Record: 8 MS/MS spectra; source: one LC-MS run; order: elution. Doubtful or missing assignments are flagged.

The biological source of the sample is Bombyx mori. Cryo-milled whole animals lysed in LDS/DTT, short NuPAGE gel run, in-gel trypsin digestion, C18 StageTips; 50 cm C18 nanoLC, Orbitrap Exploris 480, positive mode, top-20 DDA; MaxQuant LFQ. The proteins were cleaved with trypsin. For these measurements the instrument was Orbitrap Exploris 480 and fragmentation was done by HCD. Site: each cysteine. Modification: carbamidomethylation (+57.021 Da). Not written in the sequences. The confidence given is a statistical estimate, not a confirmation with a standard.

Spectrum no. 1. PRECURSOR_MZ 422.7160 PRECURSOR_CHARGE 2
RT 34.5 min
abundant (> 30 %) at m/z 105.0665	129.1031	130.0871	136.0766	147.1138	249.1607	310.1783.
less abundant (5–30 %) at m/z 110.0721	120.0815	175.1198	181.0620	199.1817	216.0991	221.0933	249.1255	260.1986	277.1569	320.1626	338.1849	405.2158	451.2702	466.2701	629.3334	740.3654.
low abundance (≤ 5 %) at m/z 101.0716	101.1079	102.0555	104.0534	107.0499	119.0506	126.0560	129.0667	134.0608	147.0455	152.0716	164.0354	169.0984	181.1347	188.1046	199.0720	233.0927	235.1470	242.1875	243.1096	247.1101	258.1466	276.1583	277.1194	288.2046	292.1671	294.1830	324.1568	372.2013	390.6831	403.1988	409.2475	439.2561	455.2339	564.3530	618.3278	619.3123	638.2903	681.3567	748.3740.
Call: SQYGVYK - high, 85%
PTMs: none; Elemental formula: C39H57N9O12
Assignments: 147.1138 is y1 | 136.0766 is imm. Y | 129.1031 is y1-H2O | 130.0871 is y1-NH3 | 310.1783 is y2 | 216.0991 is b2 | 629.3334 is y5 | 466.2701 is y4 | 320.1626 is int YGV | 221.0933 is int YG | 740.3654 is y6-NH3 | 292.1671 is y2-H2O | 199.0720 is b2-NH3 | 101.0716 is imm. Q | 409.2475 is y3 | 101.1079 is imm. K | 188.1046 is a2

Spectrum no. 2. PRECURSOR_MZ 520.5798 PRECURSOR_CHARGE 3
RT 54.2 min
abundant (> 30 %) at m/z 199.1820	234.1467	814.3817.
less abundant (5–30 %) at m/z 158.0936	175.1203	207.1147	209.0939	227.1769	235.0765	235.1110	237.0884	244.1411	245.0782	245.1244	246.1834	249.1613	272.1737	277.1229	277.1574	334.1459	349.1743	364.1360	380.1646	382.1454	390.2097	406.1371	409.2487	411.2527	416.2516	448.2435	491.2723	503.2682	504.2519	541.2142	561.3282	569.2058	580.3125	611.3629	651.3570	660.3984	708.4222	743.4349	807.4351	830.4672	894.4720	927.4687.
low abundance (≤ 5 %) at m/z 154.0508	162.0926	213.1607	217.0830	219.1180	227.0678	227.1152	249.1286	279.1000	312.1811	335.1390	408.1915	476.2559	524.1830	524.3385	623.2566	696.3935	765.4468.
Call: (-17.03)-QEYDEFGPSIVHR - high, 90%
PTMs: cyclisation to pyroglutamate on the N-terminus; Elemental formula: C70H98N18O23
Assignments: 175.1203 is y1 | 448.2435 is y8-NH3²⁺ | 611.3629 is y5 | 411.2527 is y3 | 158.0936 is y1-NH3 | 708.4222 is y6 | 312.1811 is y2 | 765.4468 is y7 | 524.3385 is y4
Apparently also in the isolation window: FSM(+15.99)VIVDSK/2 at m/z 521.27, with 234.1467 is y2 | 235.1110 is b2 | 349.1743 is y3 | 382.1454 is b3 | 561.3282 is y5 | 660.3984 is y6 | 807.4351 is y7 | 894.4720 is y8

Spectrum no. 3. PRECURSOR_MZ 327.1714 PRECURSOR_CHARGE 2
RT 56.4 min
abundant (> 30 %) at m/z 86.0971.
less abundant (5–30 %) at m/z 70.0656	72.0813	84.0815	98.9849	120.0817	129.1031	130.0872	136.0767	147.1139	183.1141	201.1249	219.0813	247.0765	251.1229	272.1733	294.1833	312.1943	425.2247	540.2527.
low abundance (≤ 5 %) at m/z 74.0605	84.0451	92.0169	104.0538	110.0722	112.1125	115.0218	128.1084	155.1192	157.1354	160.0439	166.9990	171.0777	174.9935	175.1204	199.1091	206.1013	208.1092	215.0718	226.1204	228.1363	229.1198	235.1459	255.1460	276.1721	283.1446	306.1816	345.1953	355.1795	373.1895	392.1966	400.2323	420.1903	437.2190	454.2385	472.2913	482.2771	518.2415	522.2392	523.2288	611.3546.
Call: unassigned

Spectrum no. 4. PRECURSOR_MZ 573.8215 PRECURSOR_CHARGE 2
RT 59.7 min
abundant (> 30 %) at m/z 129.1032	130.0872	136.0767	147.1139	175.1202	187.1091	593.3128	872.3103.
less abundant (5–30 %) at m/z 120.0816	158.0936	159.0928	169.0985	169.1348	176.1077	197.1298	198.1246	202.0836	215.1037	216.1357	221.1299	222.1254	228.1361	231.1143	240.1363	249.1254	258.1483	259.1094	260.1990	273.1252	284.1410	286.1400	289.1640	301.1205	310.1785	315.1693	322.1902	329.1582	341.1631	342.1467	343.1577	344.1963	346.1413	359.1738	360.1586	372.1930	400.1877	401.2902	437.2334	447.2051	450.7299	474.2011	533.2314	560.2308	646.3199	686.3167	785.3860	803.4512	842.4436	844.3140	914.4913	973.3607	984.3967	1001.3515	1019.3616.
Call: SKQPLPWYK - high, 90%
PTMs: none; Elemental formula: C56H83N13O13
Assignments: 129.1032 is y1-H2O | 136.0767 is imm. Y | 593.3128 is y4 | 130.0872 is y1-NH3 | 147.1139 is y1 | 216.1357 is b2 | 803.4512 is y6 | 344.1963 is b3 | 221.1299 is b4²⁺ | 310.1785 is y2 | 914.4913 is y7-NH3 | 159.0928 is imm. W | 198.1246 is b2-H2O | 447.2051 is int PWY

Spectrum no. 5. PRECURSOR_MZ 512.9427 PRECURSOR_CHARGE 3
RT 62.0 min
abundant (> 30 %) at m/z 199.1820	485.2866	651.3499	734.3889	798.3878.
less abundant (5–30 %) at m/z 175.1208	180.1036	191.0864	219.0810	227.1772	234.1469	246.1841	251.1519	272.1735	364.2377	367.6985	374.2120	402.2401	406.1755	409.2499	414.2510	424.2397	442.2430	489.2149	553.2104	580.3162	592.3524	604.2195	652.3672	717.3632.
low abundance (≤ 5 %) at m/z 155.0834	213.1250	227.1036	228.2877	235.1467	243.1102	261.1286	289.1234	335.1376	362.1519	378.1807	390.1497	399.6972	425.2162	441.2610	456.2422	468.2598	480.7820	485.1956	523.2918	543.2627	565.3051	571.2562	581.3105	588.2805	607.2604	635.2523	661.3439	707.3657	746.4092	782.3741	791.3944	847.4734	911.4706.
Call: unassigned

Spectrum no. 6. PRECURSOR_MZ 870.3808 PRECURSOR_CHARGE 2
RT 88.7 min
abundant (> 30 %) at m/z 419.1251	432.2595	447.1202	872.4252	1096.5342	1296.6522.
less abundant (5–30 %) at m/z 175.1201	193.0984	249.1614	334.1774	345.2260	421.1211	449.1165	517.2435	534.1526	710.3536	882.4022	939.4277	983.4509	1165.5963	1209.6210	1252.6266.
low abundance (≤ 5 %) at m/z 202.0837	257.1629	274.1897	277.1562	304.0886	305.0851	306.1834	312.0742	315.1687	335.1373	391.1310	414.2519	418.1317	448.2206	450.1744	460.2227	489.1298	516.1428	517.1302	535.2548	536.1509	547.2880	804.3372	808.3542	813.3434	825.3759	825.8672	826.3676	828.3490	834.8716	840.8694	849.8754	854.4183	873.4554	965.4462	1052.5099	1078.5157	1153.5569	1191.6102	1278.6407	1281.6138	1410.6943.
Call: unidentified

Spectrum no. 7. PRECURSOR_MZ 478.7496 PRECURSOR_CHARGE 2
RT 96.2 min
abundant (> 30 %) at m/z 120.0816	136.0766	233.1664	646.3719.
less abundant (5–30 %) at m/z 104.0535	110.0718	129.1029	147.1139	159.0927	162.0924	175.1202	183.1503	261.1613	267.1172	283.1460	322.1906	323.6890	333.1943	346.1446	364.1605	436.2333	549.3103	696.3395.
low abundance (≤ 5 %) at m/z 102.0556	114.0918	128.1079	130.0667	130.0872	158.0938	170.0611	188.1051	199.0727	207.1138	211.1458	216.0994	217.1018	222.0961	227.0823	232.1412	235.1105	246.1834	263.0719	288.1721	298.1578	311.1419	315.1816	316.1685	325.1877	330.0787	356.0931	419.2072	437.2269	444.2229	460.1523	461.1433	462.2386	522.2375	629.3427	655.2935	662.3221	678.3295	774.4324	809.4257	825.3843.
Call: FIFSEWK - high, 85%
PTMs: none; Elemental formula: C49H65N9O11
Assignments: 120.0816 is imm. F | 233.1664 is a2 | 696.3395 is y5 | 333.1943 is y2 | 159.0927 is imm. W | 261.1613 is b2 | 147.1139 is y1 | 129.1029 is y1-H2O | 130.0872 is y1-NH3 | 444.2229 is y3-H2O | 809.4257 is y6 | 102.0556 is imm. E | 207.1138 is int FS-CO | 316.1685 is y2-NH3 | 462.2386 is y3 | 235.1105 is int FS | 315.1816 is y2-H2O | 678.3295 is y5-H2O

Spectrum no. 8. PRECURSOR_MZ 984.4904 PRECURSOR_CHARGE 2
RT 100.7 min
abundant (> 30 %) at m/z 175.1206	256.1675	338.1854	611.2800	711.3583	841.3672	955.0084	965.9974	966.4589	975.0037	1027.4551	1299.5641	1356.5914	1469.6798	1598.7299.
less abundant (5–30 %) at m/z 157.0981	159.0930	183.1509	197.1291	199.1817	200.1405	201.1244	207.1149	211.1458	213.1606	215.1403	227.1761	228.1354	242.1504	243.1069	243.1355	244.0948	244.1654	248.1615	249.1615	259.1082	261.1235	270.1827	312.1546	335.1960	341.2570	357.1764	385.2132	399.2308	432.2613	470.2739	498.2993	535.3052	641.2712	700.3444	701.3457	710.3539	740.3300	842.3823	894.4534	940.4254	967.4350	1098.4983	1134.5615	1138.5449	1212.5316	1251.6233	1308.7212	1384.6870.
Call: no peptide assigned
A peptide near this m/z would explain some peaks: VGVIELGSNAWTEGTDYR/2 at m/z 983.99, with 157.0981 is b2 | 175.1206 is y1 | 256.1675 is b3 | 611.2800 is y5 | 841.3672 is y7 | 1027.4551 is y8 | 1212.5316 is y10 | 1299.5641 is y11